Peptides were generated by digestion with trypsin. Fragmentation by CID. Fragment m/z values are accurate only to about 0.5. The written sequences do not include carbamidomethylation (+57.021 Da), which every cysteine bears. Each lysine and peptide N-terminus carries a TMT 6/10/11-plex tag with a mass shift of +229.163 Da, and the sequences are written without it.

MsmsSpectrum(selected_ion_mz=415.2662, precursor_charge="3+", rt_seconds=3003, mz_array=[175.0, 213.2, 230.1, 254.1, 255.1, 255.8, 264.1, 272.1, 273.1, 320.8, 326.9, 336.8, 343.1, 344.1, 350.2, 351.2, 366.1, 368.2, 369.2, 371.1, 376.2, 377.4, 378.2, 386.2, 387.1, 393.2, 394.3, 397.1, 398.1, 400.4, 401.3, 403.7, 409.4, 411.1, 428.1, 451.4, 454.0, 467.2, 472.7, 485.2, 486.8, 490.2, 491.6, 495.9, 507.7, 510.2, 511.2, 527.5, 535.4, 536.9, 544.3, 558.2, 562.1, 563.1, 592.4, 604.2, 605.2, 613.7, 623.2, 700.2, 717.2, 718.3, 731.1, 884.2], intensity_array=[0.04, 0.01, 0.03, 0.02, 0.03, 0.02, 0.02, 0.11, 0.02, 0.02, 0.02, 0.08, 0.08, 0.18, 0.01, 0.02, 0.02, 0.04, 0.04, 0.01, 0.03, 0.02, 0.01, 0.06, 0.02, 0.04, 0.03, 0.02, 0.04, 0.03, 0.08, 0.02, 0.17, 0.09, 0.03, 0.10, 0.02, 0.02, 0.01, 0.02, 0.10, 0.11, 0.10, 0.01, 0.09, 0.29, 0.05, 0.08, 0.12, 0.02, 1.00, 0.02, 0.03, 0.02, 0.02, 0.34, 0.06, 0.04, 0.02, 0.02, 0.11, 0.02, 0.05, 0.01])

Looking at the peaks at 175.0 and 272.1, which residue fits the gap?
Subtraction gives 97.1, which matches the residue mass of proline (P) (97.1).

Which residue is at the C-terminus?
That is arginine (R).

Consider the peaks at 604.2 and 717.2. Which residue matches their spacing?
The two peaks differ by 113.0; this matches leucine or isoleucine (L/I), residue mass 113.1.

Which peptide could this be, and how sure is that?
LFNIVRPR
ID confidence: 99%

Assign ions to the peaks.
{"y1+": 175.0, "y2+": 272.1, "y3+": 428.1, "y4++": 264.1, "y5++": 320.8, "y7++": 451.4, "b1+": 343.1, "b2+": 490.2, "b3+": 604.2, "b4+": 717.2, "b6++": 486.8, "b7++": 535.4, "y2-H2O+": 254.1, "y3-NH3+": 411.1, "y4-NH3+": 510.2, "prec-H2O+++": 409.4, "y4-NH3+ iso1": 511.2, "b3+ iso1": 605.2, "b4+ iso1": 718.3}

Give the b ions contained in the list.
b1, b2, b3, b4, b6 and b7.

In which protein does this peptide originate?
5'-3' exoribonuclease 2 (Xrn2, Q9DBR1), residues 88 to 95.